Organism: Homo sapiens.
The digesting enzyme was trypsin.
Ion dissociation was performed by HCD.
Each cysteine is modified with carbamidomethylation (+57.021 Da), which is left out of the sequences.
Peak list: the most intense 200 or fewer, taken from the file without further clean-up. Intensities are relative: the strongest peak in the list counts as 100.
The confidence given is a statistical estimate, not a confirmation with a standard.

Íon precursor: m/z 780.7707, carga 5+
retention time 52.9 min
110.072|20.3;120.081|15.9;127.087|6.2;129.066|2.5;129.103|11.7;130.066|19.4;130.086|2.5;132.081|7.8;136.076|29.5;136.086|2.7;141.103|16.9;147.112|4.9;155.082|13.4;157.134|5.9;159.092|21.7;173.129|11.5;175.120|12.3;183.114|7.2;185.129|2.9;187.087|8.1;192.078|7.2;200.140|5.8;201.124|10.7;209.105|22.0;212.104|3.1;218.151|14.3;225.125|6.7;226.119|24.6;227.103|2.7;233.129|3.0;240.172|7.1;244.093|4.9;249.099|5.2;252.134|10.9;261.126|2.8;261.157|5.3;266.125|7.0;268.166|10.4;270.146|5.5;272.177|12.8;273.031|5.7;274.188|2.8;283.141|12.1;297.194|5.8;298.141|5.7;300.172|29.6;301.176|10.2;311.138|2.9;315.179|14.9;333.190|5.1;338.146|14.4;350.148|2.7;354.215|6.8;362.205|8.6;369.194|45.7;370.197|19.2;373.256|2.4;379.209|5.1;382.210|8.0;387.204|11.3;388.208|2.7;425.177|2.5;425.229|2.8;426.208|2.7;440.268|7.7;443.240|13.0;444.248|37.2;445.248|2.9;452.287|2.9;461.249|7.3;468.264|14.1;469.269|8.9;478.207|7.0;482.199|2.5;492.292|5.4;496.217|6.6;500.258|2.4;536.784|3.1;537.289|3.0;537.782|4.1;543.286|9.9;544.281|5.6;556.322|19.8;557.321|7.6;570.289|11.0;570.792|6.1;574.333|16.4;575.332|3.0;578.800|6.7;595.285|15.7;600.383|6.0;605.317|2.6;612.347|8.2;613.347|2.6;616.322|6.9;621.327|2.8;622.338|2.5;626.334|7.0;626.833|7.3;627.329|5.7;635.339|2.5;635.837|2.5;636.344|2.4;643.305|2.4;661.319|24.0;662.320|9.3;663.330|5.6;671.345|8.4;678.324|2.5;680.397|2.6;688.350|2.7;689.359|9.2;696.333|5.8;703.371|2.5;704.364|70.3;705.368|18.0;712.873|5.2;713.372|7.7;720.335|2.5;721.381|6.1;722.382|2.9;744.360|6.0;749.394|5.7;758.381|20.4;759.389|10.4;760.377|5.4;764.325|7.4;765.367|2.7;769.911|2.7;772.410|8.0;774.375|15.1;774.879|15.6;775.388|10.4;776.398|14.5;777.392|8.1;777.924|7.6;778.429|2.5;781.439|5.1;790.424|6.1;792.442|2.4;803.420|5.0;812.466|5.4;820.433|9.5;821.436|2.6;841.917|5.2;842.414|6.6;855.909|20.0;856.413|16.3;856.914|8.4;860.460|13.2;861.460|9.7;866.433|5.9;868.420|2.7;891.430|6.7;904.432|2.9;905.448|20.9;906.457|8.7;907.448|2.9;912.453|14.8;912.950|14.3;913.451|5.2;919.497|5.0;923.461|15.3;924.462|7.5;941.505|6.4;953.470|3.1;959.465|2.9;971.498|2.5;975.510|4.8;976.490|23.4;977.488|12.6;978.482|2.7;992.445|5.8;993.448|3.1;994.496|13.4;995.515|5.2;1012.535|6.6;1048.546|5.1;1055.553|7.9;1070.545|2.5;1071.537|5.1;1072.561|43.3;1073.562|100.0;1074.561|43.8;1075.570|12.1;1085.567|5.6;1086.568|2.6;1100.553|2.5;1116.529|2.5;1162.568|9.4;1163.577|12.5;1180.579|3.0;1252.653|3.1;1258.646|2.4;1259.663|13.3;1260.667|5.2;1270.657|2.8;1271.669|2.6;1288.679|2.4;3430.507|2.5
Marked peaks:
m/z 110.07: Imm-H
m/z 120.08: Imm-F
m/z 136.08: Imm-Y
m/z 159.09: Imm-W
m/z 175.12: y1
m/z 209.11: b2
m/z 315.18: y3-H2O
m/z 333.19: y3
m/z 338.15: b3
m/z 425.18: b4
m/z 443.24: y4-H2O
m/z 461.25: y4
m/z 478.21: b5-H2O
m/z 496.22: b5
m/z 556.32: y5-H2O
m/z 557.32: y5-H2O isotope
m/z 574.33: y5
m/z 575.33: y5 isotope
m/z 595.29: b6
m/z 671.35: y6-H2O
m/z 678.32: b7-H2O
m/z 688.35: b14 2+
m/z 689.36: y6
m/z 696.33: b7
m/z 758.38: y7-H2O
m/z 759.39: y7-H2O isotope
m/z 765.37: b16-H2O 2+
m/z 774.38: b16 2+
m/z 774.88: b16 2+ isotope
m/z 775.39: b16 2+ 2nd isotope
m/z 776.40: y7
m/z 855.91: b17 2+
m/z 856.41: b17 2+ isotope
m/z 856.91: b17 2+ 2nd isotope
m/z 866.43: b9
m/z 905.45: y8-H2O
m/z 906.46: y8-H2O isotope
m/z 912.45: b18 2+
m/z 912.95: b18 2+ isotope
m/z 913.45: b18 2+ 2nd isotope
m/z 923.46: y8
m/z 924.46: y8 isotope
m/z 953.47: b10
m/z 976.49: y9-H2O
m/z 977.49: y9-H2O isotope
m/z 994.50: y9
m/z 1048.55: b11-H2O
m/z 1162.57: y10-H2O
m/z 1163.58: y10-H2O isotope
m/z 1180.58: y10
Proposed sequence: AHESAVTGLSLHATGDYLLSSSDDQYWAFSDIQTGR via the M+1 peak - 0.90
Calculated monoisotopic mass: 3897.8082 Da | Explained intensity: 32% | Protein: Pre-mRNA-processing factor 19 (PRPF19, Q9UMS4) | Position in protein: 304-339 | Organism: Homo sapiens | Measured neutral mass: 3898.817 Da (M+1 peak)